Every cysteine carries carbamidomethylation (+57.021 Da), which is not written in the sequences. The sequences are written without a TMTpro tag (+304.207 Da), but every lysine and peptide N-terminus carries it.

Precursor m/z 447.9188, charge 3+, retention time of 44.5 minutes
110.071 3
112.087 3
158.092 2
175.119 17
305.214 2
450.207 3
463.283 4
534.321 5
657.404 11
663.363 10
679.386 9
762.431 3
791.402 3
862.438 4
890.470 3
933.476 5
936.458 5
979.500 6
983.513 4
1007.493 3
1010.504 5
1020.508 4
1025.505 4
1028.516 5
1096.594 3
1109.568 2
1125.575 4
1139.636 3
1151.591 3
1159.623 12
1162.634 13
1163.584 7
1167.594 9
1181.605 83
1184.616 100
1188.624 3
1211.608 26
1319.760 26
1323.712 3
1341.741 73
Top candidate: no confident match
Observed mass: 1340.735 Da

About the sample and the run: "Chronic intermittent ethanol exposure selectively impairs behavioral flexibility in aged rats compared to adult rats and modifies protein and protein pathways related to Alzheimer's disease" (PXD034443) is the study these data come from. The sample comes from Rattus norvegicus. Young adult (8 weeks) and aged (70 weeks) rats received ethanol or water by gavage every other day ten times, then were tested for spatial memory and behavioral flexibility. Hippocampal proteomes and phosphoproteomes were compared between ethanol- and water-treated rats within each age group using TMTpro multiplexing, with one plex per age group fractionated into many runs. Proteolytic enzyme: trypsin. Data acquired on Q Exactive HF.